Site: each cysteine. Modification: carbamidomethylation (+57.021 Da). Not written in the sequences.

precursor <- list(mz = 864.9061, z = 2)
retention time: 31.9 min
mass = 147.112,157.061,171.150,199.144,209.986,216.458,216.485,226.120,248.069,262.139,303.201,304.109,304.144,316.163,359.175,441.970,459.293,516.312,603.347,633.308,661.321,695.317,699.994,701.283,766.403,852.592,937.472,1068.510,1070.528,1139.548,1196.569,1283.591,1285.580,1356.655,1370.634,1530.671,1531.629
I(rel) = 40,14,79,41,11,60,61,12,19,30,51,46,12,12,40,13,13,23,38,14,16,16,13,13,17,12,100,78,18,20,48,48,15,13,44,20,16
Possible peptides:
  VVCSSGAMGNYSGGVGVK - 0.99
PTMs: only the fixed ones
Molecular formula: C71H117N21O25S2
Monoisotopic mass: 1727.7971 Da
Intensity explained: 63%
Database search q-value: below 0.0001
Organism: Bos taurus
Observed mass: 1727.798 Da
Order taken from the database: G9-N10, G14-V15, G16-V17
Labelled peaks: y_1 (147.112) | y_3 (303.201) | y_5 (459.293) | y_6 (516.312) | y_7 (603.347) | y_8 (766.403) | y_10 (937.472) | y_11 (1068.510) | y_12 (1139.548) | y_13 (1196.569) | y_14 (1283.591) | y_15 (1370.634) | y_16 (1530.671) | b_2 (199.144) | b_3 (359.175) | a_2 (171.150) | internal CS (248.069)

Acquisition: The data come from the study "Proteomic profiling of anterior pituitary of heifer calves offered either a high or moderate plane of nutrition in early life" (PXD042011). Sample organism: Bos taurus. Sample details: material: anterior pituitary; time: 21 weeks of age. Digestion protease: trypsin. The peptide ions were fragmented by HCD; the mass spectrometer was Q Exactive HF.